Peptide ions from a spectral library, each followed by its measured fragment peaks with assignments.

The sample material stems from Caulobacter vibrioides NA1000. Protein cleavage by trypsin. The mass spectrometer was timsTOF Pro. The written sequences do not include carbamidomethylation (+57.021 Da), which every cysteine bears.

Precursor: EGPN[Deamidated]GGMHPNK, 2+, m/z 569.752
- 235.0035/19
- 266.1087/72 b3-18
- 268.1430/93
- 271.1491/146
- 281.1221/72
- 298.1176/102
- 322.1526/52
- 335.1309/134
- 339.6482/59
- 340.2000/66
- 341.1763/94 y3-17
- 356.2272/86
- 358.2054/274 y3
- 359.0123/48
- 363.2102/157
- 370.6755/105 y7^2+
- 383.1046/115
- 384.1530/39
- 392.1541/128
- 399.1452/72 b4
- 401.1757/118
- 401.2106/75
- 403.0875/85
- 411.1650/79
- 434.7782/85
- 444.2932/70
- 457.1830/62
- 462.1774/43
- 468.7165/83
- 470.1782/60
- 477.2577/110
- 495.2677/275 y4
- 496.1820/58
- 496.2208/52
- 497.7282/130
- 498.1762/196
- 505.7305/208
- 517.7780/137
- 521.0189/21
- 521.6516/117
- 525.7467/85
- 532.2152/59
- 537.2210/106
- 539.2233/70
- 545.2894/62
- 552.2413/77
- 553.7495/99
- 559.2709/68
- 560.7999/89
- 561.2838/110
- 562.2522/109
- 596.2339/86
- 622.3163/59
- 642.2053/39
- 644.2416/47 b7
- 645.2307/42
- 652.2530/52
- 659.0327/68
- 683.3068/58
- 683.3305/172 y6
- 705.1407/46
- 709.2678/44
- 722.4233/52
- 728.3048/46
- 739.4587/59
- 740.3374/97 y7
- 740.3676/38
- 741.3503/55
- 742.3251/54
- 758.2921/66
- 763.2847/47 b8-18
- 779.3815/74
- 781.2880/17 b8
- 782.2958/74
- 855.3724/349 y8
- 857.4161/81
- 920.3464/19
- 952.4275/294 y9
- 993.3855/32
- 1120.4844/999
How sure: secure, 99%

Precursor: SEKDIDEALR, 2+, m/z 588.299
- 209.0880/30
- 209.1269/22
- 212.0869/43
- 241.0945/27
- 258.1607/27
- 286.1520/20
- 296.1521/29
- 313.1101/21
- 316.1691/20
- 340.1854/24
- 344.1487/29 internal-DID
- 352.1947/23
- 355.1951/35
- 357.2158/33 internal-KDI
- 359.2283/30
- 359.2455/34 y3
- 359.6666/30
- 360.1743/21
- 383.1573/16
- 392.1900/24
- 441.1976/25
- 442.1987/74 b4-18
- 443.1790/20 b4-17
- 459.2507/28
- 460.2058/118 b4
- 463.2674/22
- 465.2259/30
- 469.1897/15
- 472.2406/25 internal-KDID
- 479.0755/20
- 480.2814/42
- 482.7184/22
- 488.2703/23
- 488.2834/36 y4
- 489.2781/29
- 490.2910/14
- 504.2216/30
- 507.7624/40
- 519.2563/16
- 522.7516/30
- 523.2623/14
- 527.1855/19
- 528.2877/24
- 529.1908/17
- 532.2659/39
- 536.1937/18
- 536.2814/26
- 546.2919/16
- 557.2354/28
- 559.3382/28
- 561.2762/21
- 561.7715/39
- 565.2676/19
- 566.2582/20
- 571.1298/19
- 571.2926/14
- 573.2859/124 b5
- 579.3060/86
- 579.7930/61 parent-17^2+
- 584.3453/31
- 594.3367/18
- 596.1951/19
- 601.3109/28
- 603.3102/39 y5
- 603.3271/32
- 604.3078/40
- 606.3182/21
- 607.3597/28
- 611.3079/18
- 613.2985/16
- 614.2872/29
- 627.6448/22
- 629.3162/16
- 681.3956/26
- 691.9202/22
- 716.3935/167 y6
- 717.4178/18
- 718.2834/23
- 736.3655/25
- 742.3379/16
- 745.3093/16
- 748.4037/16
- 782.3151/20
- 789.4095/16
- 793.4499/20
- 831.4221/283 y7
- 844.4882/35
- 847.4938/15
- 871.3834/27
- 892.4847/16
- 893.4376/40
- 941.5089/16 y8-18
- 942.4906/16 y8-17
- 947.5828/16
- 959.5183/344 y8
- 959.5286/26
- 965.4625/40
- 992.5120/15
- 1039.5283/17
- 1175.5902/999 parent
How sure: secure, 99%

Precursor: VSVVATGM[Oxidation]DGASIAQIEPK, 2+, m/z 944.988
- 244.1645/55 y2
- 268.1656/174 b3-18
- 286.1733/217 b3
- 311.1629/36
- 313.1998/48
- 314.1983/38
- 334.1025/38
- 355.1983/146 y3-18
- 356.1973/82
- 356.2063/59
- 357.2119/280 internal-SVVA
- 357.2508/110 a4
- 357.2591/46
- 368.1918/37
- 371.2296/65 internal-VVAT
- 373.2122/65 y3
- 377.1120/41 internal-GM[Oxidation]DG
- 385.2434/166 b4
- 386.2571/36
- 393.2507/45
- 397.2112/35
- 405.1917/43
- 411.2613/37
- 413.2431/40
- 422.2365/59
- 428.2877/36 a5
- 438.2756/72 b5-18
- 440.2533/123
- 454.2048/37
- 456.2808/248 b5
- 458.7046/45
- 467.1920/41
- 486.2930/260 y4
- 493.1811/39
- 521.3105/160
- 531.1854/44
- 539.3191/270 b6-18
- 546.2519/51
- 557.3318/114 b6
- 586.3300/39
- 588.3256/43
- 596.3450/50 b7-18
- 598.3380/64
- 602.2270/41
- 614.3537/473 b7
- 615.2335/41
- 635.8123/43
- 639.3191/47
- 652.2691/41
- 663.8589/36
- 668.8256/46
- 685.3928/255 y6
- 690.3080/39
- 713.3702/68
- 717.3562/67 y14^2+
- 733.3991/35
- 743.8619/38 y15-18^2+
- 744.3716/81
- 754.3768/34
- 761.3831/95 b8
- 792.3506/47
- 793.3964/44 y16-18^2+
- 793.8961/76 y16-17^2+
- 798.4681/104 y7
- 821.9874/34
- 844.7807/44
- 858.4272/43
- 874.0782/50
- 885.5094/250 y8
- 895.4584/46 y18^2+
- 895.9590/69 y18^2+ isotope
- 896.8474/38
- 898.4605/36
- 904.4752/45
- 904.5037/42
- 913.4968/67
- 921.9301/47
- 928.4833/43
- 934.4377/47
- 937.4805/175
- 946.9945/50
- 947.4641/47
- 956.5258/57 y9
- 968.4483/36
- 983.5045/43
- 988.4681/48
- 1004.4611/71 b11
- 1013.5518/240 y10
- 1128.5918/117 y11
- 1258.5953/64 y12-17
- 1275.6238/113 b14
- 1332.6569/112 y13
- 1405.6940/36
- 1433.7074/255 y14
- 1504.7363/162 y15
- 1603.8049/328 y16
- 1701.8560/157
- 1870.9590/447
- 1888.8669/149
- 1888.9745/999 parent
How sure: secure, 99%

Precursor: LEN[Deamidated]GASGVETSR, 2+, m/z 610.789
- 199.0737/126
- 215.1351/68 a2
- 216.1421/39
- 243.7896/19
- 262.1017/41
- 269.1475/50
- 284.1705/63
- 317.1300/67
- 327.1287/68
- 343.0538/25
- 345.1424/44
- 346.1198/91
- 346.1640/75
- 353.1017/57
- 355.1550/68
- 372.1924/48
- 384.2058/49
- 400.6082/69
- 440.2137/34
- 450.2177/60
- 461.2859/67
- 461.3403/71
- 466.2102/53
- 471.2141/125
- 474.0319/83
- 474.1629/64
- 475.1807/54
- 489.7232/65 y10^2+
- 490.2385/60
- 492.2426/70 y4
- 493.2465/117
- 517.2529/147
- 524.2300/39
- 524.2481/55
- 537.2320/79
- 540.2902/98
- 546.2180/56
- 546.2476/105
- 548.7747/83
- 552.2450/51
- 554.7486/64
- 571.2348/61
- 573.2589/39 b6
- 574.3286/42
- 579.2835/208
- 586.7864/78
- 593.2834/43
- 597.2939/102
- 600.3010/57
- 601.2908/54
- 602.2775/44 parent-17^2+
- 618.2224/63
- 634.3290/69
- 639.2590/50
- 641.2585/19
- 646.2287/21
- 648.3309/349 y6
- 649.2595/69
- 650.3345/120
- 653.1957/55
- 689.3057/51
- 690.2955/81
- 706.2975/62
- 720.2627/43
- 727.3478/53
- 735.3634/186 y7
- 736.3740/200
- 742.2733/44
- 745.3138/48
- 767.3501/42
- 804.4343/63
- 806.3983/83 y8
- 808.3917/56
- 829.3909/46
- 851.4355/41
- 863.4347/202 y9
- 888.3030/42
- 894.3688/28
- 896.4207/36
- 896.4436/190
- 902.4427/76
- 904.3609/56
- 961.4483/35
- 965.4022/102
- 976.8888/15
- 978.4481/579 y10
- 978.4832/21
- 981.4725/33
- 1056.5282/34
- 1057.4910/39
- 1090.4496/74 y11-17
- 1107.4830/160 y11
- 1162.5067/46
- 1202.5818/437
- 1220.5710/999 parent
How sure: secure, 99%